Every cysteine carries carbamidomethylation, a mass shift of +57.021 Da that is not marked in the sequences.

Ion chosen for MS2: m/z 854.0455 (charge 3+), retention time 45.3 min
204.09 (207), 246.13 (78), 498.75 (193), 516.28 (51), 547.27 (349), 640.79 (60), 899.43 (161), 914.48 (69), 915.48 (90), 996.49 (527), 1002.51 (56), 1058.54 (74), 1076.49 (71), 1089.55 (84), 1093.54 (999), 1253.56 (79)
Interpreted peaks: [(516.28, "y5"), (899.43, "y8 +GYY"), (996.49, "y9 +P"), (498.75, "y9(2+)"), (1093.54, "y10 +P"), (547.27, "y10(2+)"), (1253.56, "y11 +C"), (1076.49, "y10-NH3")]
Best candidate: CGTHTGKYECLCPPGYYGNGLR
Probability correct: 0.60
Observed mass: 2559.115 Da

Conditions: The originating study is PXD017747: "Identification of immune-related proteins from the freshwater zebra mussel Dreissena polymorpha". The material is from Dreissena polymorpha. Protein cleavage by trypsin. MS instrument: Q Exactive HF.